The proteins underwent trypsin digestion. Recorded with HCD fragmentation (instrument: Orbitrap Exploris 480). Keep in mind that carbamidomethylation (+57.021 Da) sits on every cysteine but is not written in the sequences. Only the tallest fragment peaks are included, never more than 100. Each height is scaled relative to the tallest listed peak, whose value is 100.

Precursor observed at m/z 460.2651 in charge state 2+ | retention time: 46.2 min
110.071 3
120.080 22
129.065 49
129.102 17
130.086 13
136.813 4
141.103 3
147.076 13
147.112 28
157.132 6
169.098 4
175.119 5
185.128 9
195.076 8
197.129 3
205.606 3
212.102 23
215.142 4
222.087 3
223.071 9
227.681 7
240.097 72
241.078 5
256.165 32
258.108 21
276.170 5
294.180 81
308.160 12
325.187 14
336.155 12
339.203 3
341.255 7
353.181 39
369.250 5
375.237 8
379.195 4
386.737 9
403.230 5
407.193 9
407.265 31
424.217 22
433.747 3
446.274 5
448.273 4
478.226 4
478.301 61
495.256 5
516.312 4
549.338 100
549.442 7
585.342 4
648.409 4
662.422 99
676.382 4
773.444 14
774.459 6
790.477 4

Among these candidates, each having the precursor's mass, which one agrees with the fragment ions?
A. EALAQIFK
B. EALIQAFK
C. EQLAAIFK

C. How many b and y ions match? 4 for A, 3 for B and 8 for C.

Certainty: firm
What each peak is: 147.112 -> y1, 294.180 -> y2, 407.265 -> y3, 478.301 -> y4, 549.338 -> y5, 662.422 -> y6, 790.477 -> y7, 258.108 -> b2, 129.102 -> y1-H2O, 130.086 -> y1-NH3, 276.170 -> y2-H2O, 240.097 -> b2-H2O, 241.078 -> b2-NH3, 353.181 -> b3-H2O, 424.217 -> b4-H2O, 495.256 -> b5-H2O, 157.132 -> internal-LA-CO, 185.128 -> internal-LA, 256.165 -> internal-LAA, 369.250 -> internal-LAAI, 403.230 -> internal-AAIF, 120.080 -> imm F